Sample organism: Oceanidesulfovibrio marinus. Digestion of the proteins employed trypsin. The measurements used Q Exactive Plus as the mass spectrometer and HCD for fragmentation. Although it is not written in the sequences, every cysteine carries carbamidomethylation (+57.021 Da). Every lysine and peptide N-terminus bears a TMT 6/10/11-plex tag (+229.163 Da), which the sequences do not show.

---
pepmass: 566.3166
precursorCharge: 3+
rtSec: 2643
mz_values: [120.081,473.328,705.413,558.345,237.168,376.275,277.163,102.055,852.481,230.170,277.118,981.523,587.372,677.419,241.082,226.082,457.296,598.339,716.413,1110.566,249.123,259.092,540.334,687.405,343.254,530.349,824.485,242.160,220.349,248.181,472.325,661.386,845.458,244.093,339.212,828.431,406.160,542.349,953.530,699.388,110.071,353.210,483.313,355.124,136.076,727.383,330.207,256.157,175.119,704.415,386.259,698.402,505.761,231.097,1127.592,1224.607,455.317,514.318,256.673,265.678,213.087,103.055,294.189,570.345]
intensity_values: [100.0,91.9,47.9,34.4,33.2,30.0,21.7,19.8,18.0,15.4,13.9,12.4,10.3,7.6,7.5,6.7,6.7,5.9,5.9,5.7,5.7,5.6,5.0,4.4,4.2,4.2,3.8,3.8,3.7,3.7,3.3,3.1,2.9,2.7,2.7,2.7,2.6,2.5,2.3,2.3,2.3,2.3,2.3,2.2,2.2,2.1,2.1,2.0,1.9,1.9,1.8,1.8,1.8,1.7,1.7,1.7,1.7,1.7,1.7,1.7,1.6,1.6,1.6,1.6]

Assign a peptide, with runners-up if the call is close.
- LNTFFEENPK (almost certain, 99%)

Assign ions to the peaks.
102.055 is immonium E | 120.081 is immonium F | 226.082 is int EN-H2O | 230.170 is cleaved tag | 231.097 is int EE-CO | 237.168 is y2 2+ | 241.082 is int EE-H2O | 244.093 is int EN | 249.123 is int TF | 259.092 is int EE | 277.118 is int FE | 294.189 is y3 2+ | 343.254 is b1 | 376.275 is y1 | 406.160 is int FEE | 455.317 is y2-H2O | 457.296 is b2 | 473.328 is y2 | 530.349 is a3 | 540.334 is b3-H2O | 558.345 is b3 | 570.345 is y3-NH3 | 587.372 is y3 | 677.419 is a4 | 687.405 is b4-H2O | 698.402 is y4-H2O | 699.388 is y4-NH3 | 705.413 is b4 | 716.413 is y4 | 824.485 is a5 | 828.431 is y5-NH3 | 845.458 is y5 | 852.481 is b5 | 953.530 is a6 | 981.523 is b6 | 1110.566 is b7 | 1224.607 is b8

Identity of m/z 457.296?
The signal at m/z 457.296 is annotated b2: the first 2 residues (LN), charge 1+.

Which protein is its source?
DNA gyrase subunit B (gyrB, A0A6P1ZNB8), residues 357 to 366.

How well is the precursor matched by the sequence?
Taking 566.3152 as the calculated m/z, the error equals +2.5 ppm.

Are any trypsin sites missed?
Missed cleavages: none.